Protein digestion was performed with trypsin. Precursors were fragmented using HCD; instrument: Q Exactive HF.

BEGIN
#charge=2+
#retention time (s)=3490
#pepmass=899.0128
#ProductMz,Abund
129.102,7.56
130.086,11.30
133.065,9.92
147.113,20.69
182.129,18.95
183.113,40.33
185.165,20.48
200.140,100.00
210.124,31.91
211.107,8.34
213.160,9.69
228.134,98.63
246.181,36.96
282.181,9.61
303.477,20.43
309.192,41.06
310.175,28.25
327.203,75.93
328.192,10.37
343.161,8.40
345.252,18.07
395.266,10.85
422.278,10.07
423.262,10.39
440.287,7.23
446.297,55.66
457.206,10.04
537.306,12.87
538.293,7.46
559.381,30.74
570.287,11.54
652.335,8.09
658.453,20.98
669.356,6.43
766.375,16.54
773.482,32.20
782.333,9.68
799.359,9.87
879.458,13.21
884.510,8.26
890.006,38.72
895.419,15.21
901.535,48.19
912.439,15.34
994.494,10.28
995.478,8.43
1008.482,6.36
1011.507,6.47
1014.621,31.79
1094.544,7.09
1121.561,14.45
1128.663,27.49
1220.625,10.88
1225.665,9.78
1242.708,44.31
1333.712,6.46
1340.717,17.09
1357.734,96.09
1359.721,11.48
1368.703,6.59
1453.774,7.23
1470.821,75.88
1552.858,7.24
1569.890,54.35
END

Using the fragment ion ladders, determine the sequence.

The precursor appears at m/z 899.0128 with charge 2+; its neutral mass is 1796.011 Da.

Beginning at water plus a proton (19.018), read the y ions from the C-terminus:
y1 147.113: +128.095 = K
y2 246.181: +99.068 = V
y3 345.252: +99.071 = V
y4 446.297: +101.045 = T
y5 559.381: +113.084 = L/I
y6 658.453: +99.072 = V
y7 773.482: +115.029 = D
y8 901.535: +128.053 = Q
y9 1014.621: +113.086 = L/I
y10 1128.663: +114.042 = N
y11 1242.708: +114.045 = N
y12 1357.734: +115.026 = D
y13 1470.821: +113.087 = L/I
y14 1569.890: +99.069 = V
How far from the last y ion to MH+? 227.13 = a mass that would fit A + R, or L/I + N, or Q + V

b series, N-terminal end first, starting from the mass of a proton (1.007):
b2 228.134: +227.127 = a mass that would fit A + R, or L/I + N, or Q + V
b3 327.203: +99.069 = V
b4 440.287: +113.084 = L/I
b6 669.356: +229.069 = a mass that would fit D + N

That gives {227.127}VLDNNLQDVLTVVK; these steps do not settle the rest. Read L as L or I.

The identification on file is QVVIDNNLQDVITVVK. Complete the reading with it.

QV weighs 227.127, for the gap of 227.127.
Whole peptide: calculated 1796.004 Da, measured 1796.011.

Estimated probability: 99%
Peak assignments: y1-H2O at 129.102; y1-NH3 at 130.086; y1 at 147.113; VI-CO internal at 185.165; a2 at 200.140; b2-H2O at 210.124; b2-NH3 at 211.107; VI internal at 213.160; b2 at 228.134; y2 at 246.181; b3-H2O at 309.192; b3-NH3 at 310.175; b3 at 327.203; IDN internal at 343.161; y3 at 345.252; b4-H2O at 422.278; b4-NH3 at 423.262; b4 at 440.287; y4 at 446.297; IDNN internal at 457.206; b5-H2O at 537.306; b5-NH3 at 538.293; y5 at 559.381; b6-NH3 at 652.335; y6 at 658.453; b6 at 669.356; b7-NH3 at 766.375; y7 at 773.482; b8-NH3 at 879.458; y8-NH3 at 884.510; precursor-H2O++ at 890.006; y8 at 901.535; y9 at 1014.621; b10-H2O at 1121.561; y10 at 1128.663; b11-H2O at 1220.625; y11 at 1242.708; b12-H2O at 1333.712; y12-NH3 at 1340.717; y12 at 1357.734; y13 at 1470.821; y14-NH3 at 1552.858; y14 at 1569.890